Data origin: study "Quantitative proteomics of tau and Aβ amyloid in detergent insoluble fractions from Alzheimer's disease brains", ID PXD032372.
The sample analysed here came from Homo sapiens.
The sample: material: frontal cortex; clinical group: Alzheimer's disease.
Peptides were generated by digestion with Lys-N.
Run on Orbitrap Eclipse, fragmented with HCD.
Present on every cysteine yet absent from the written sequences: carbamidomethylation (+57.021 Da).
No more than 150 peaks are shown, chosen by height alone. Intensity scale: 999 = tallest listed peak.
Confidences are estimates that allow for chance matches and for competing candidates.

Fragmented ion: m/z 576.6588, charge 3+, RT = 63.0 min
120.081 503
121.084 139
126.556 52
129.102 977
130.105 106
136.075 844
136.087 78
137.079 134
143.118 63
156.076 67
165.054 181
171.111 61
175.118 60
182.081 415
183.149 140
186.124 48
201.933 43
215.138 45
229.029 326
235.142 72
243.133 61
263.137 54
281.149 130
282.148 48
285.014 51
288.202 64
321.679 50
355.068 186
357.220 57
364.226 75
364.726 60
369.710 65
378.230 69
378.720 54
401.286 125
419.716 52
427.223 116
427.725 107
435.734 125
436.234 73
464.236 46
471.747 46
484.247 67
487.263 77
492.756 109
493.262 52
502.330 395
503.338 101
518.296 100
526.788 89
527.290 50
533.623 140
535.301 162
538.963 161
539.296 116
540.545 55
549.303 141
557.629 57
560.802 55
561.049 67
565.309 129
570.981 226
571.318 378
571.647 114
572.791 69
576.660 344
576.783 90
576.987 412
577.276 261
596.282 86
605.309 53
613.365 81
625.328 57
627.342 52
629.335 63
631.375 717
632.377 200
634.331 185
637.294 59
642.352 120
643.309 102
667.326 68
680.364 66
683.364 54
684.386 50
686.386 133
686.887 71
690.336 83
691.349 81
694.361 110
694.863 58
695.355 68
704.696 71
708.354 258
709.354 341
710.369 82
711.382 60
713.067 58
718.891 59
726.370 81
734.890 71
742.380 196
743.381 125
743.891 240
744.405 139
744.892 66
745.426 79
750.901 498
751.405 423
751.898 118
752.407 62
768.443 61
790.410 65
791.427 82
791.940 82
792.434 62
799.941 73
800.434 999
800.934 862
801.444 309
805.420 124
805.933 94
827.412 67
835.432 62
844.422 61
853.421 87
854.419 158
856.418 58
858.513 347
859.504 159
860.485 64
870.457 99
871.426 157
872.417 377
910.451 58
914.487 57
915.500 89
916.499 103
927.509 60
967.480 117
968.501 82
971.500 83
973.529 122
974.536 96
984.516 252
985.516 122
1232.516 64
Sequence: KVEREIDGGLETLRL
Estimated confidence: 0.99
Formula: C74H130N22O25 | Intensity explained: 42% | Bonds covered: 11 of 14 | Organism: Homo sapiens | Measured neutral mass: 1726.955 Da | Order not fixed by the main ion series: R4-E5, R14-L15
Interpreted peaks:
y2 288.202
y3 401.286
y4 502.330
y5 631.375
y8 858.513
y9 973.529
y9++ 487.263
y12++ 686.386
y13++ 750.901
y14++ 800.434
b3 357.220
b5 642.352
b5++ 321.679
b6++ 378.230
b7 870.457
b7++ 435.734
b9 984.516
b9++ 492.756
b10++ 549.303
y5-H2O 613.365
y6-NH3++ 364.226
y10-NH3++ 535.301
y13-NH3++ 742.380
y14-H2O++ 791.427
y14-NH3++ 791.940
b5-NH3 625.328
b6-NH3++ 369.710
b7-NH3++ 427.223
b8-NH3 910.451
b9-NH3 967.480
b9-NH3++ 484.247
b11-NH3++ 605.309
b14-NH3++ 790.410
parent-NH3+++ 570.981
parent+++ 576.660
y6-NH3++ 13C 364.726
b7-NH3++ 13C 427.725
b7++ 13C 436.234
b9++ 13C 493.262
y4 13C 503.338
parent-NH3+++ 13C 571.318
parent-NH3+++ 13C2 571.647
y5 13C 632.377
y12++ 13C 686.887
y13++ 13C 751.405
y14++ 13C 800.934
y9 13C 974.536
b9 13C 985.516